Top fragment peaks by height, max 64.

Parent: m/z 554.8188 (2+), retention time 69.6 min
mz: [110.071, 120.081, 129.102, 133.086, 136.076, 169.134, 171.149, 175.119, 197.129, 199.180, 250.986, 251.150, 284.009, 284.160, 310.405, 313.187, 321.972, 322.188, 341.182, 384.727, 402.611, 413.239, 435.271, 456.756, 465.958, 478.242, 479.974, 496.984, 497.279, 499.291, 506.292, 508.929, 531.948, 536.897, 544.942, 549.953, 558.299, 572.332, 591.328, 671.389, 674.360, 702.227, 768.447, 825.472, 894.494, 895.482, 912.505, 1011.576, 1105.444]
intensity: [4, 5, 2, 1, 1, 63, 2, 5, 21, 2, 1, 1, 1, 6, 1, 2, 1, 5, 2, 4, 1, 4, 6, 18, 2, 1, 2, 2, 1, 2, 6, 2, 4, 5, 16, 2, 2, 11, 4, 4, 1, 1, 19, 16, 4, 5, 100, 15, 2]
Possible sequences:
1) PVSGPVHLFR: 99%
Molecular formula: C52H81N15O12
Theoretical neutral mass: 1107.6189 Da
Share of listed intensity explained: 84%
Cleavages seen: 8 of 9
Protein match: N-acetylglucosamine-1-phosphotransferase subunit gamma (GNPTG, Q9UJJ9)
Protein positions: 57-66
Precursor neutral mass: 1107.623 Da
Peak identities: H immonium 110.071 | F immonium 120.081 | a2+ 169.134 | y1+ 175.119 | b2+ 197.129 | internal-HL 251.150 | b3+ 284.160 | a4+ 313.187 | y2+ 322.188 | b4+ 341.182 | y6++ 384.727 | y7++ 413.239 | y3+ 435.271 | y8++ 456.756 | y9-H2O++ 497.279 | y9++ 506.292 | y4+ 572.332 | b7+ 674.360 | y6+ 768.447 | y7+ 825.472 | y8-H2O+ 894.494 | y8-NH3+ 895.482 | y8+ 912.505 | y9+ 1011.576

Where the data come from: Sample source (organism): Homo sapiens. The peptide ions were fragmented by HCD.